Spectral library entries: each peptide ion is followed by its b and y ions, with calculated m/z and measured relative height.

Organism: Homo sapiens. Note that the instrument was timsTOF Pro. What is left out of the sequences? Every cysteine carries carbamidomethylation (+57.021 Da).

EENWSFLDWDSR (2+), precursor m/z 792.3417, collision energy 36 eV
259.092 80 b2
262.151 66 y2
373.135 73 b3
377.178 62 y3
559.215 50 b4
563.257 54 y4
646.247 69 b5
678.284 80 y5
791.368 100 y6
938.437 9 y7
1025.469 65 y8
1325.591 44 y10

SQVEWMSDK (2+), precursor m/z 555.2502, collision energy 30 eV
216.098 58 b2
262.140 41 y2
315.166 24 b3
349.172 100 y3
444.209 18 b4
480.212 35 y4
630.288 17 b5
666.292 44 y5
795.334 78 y6
894.403 32 y7

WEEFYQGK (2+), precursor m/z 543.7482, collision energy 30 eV
204.134 7 y2
316.129 17 b2
332.193 22 y3
445.172 10 b3
495.256 50 y4
592.240 3 b4
642.325 65 y5
755.304 12 b5
771.367 100 y6
883.362 15 b6
900.410 51 y7
940.384 3 b7

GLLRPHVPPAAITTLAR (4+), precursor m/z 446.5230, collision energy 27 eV
246.156 32 y2
337.708 56 b6++
359.240 29 y3
387.243 29 b7++
435.769 61 b8++
440.298 26 b4
460.288 56 y4
484.295 39 b9++
505.803 20 y10++
519.814 67 b10++
537.351 38 b5
555.333 52 b11++
561.336 100 y5
674.410 53 b6
674.420 33 y6
745.457 21 y7
773.478 33 b7
816.494 21 y8
870.531 25 b8
1010.599 36 y10
1109.658 31 b11

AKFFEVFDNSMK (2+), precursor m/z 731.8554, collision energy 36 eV
347.208 49 b3
365.185 23 y3
479.228 75 y4
494.276 87 b4
623.319 42 b5
722.387 42 b6
741.324 91 y6
840.392 100 y7
969.435 77 y8
1116.503 76 y9
1263.571 46 y10